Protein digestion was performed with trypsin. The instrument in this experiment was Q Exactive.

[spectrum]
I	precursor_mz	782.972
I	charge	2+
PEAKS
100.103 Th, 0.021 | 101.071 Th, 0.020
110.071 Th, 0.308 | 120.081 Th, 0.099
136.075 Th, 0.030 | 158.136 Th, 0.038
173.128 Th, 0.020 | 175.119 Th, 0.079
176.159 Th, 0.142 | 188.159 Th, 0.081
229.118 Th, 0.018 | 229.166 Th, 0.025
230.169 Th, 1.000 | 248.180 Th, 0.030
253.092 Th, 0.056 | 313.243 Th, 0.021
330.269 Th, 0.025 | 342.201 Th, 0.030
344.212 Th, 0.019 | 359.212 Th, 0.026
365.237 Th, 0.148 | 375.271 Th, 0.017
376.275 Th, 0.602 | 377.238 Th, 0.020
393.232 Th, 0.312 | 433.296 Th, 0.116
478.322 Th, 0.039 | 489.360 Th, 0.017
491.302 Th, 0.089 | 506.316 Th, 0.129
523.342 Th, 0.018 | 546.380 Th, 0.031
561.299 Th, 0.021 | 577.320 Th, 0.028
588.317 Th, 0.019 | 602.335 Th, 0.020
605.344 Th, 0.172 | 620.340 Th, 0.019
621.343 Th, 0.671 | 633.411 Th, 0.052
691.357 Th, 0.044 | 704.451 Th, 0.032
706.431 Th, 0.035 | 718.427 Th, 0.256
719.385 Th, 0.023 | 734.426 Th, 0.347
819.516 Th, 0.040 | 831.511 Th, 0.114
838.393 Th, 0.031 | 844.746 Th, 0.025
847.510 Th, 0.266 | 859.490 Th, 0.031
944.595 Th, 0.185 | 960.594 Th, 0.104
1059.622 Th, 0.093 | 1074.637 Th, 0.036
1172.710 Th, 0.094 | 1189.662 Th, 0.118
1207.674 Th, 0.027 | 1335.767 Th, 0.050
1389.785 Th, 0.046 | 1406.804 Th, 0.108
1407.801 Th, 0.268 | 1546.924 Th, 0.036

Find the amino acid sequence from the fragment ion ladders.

The precursor ion (m/z 782.972, charge 2+) has a neutral mass of 1563.929 Da.

In the y series, reading runs from the C-terminus and begins at water plus a proton (19.018):
y1 376.275: +357.257 = K(+229.16)
y2 491.302: +115.027 = D
y3 605.344: +114.042 = N
y4 718.427: +113.083 = L/I
y5 831.511: +113.084 = L/I
y6 944.595: +113.084 = L/I
y7 1059.622: +115.027 = D
y8 1172.710: +113.088 = L/I
Subtract the last y ion from the whole peptide (MH+): 392.23 = Y with the terminal +229.16

b series, reading in from the N-terminus, initial value a proton (1.007):
b1 393.232: +392.225 = Y with the terminal +229.16
b2 506.316: +113.084 = L/I
b3 621.343: +115.027 = D
b4 734.426: +113.083 = L/I
b5 847.510: +113.084 = L/I
b6 960.594: +113.084 = L/I
b7 1074.637: +114.043 = N
b8 1189.662: +115.025 = D
The last b ion falls 357.26 short of MH+ minus water, which corresponds to K(+229.16)

The matched peptide is [TMT6plex]-YLDLILNDK[TMT6plex], calculated mass 1563.928 Da. Telling L from I takes more than these masses.

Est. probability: 0.99
Identified fragments:
230.169  whole tag
621.343  b3
376.275  y1
734.426  b4
393.232  b1
847.510  b5
718.427  y4
944.595  y6
605.344  y3
365.237  a1
506.316  b2
1189.662  b8
831.511  y5
960.594  b6
1172.710  y8
1059.622  y7
491.302  y2
819.516  a5
478.322  a2
1074.637  b7
706.431  a4
136.075  immonium Y
342.201  LDL internal
588.317  y3-NH3
229.118  LD internal